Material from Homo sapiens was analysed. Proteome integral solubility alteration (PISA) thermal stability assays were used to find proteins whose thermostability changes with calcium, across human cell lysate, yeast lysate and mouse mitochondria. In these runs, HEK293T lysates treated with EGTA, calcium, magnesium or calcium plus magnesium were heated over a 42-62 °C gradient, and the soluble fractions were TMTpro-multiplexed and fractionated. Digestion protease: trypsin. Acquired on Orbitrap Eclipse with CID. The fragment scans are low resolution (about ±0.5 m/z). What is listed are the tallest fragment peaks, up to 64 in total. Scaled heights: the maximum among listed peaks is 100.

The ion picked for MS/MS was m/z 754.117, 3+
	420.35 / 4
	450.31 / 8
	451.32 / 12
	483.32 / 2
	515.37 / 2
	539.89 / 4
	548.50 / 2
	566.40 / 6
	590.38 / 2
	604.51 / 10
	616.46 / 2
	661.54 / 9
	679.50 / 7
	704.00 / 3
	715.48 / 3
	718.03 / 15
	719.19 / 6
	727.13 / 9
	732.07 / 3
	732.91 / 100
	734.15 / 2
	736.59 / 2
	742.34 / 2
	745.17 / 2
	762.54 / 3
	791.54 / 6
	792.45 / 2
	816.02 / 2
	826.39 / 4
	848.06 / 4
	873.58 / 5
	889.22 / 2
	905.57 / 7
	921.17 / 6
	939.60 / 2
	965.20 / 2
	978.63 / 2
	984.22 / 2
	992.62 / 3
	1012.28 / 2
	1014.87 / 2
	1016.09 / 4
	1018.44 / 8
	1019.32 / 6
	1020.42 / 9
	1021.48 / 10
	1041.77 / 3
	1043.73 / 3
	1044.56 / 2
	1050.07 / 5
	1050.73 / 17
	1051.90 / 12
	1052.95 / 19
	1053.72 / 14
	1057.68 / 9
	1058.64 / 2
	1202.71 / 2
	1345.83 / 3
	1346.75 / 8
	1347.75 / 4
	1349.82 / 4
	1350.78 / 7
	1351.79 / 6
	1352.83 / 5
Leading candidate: [+304.2071]-DLK[+304.2071]LENLM[+15.9949]LDK[+304.2071] 60%; else [+304.2071]-DIK[+304.2071]LENLM[+15.9949]LDK[+304.2071] 35%
Neutral mass: 2259.329 Da
Marked peaks, taking the likeliest candidate:
451.32,y1
566.40,y2
679.50,y3
826.39,y4
939.60,y5
921.17,y10^2+
420.35,b1
604.51,b5^2+
718.03,b7^2+
791.54,b8^2+
848.06,b9^2+
905.57,b10^2+
515.37,b2-18
1050.73,a4
661.54,b6^2+ or y3-18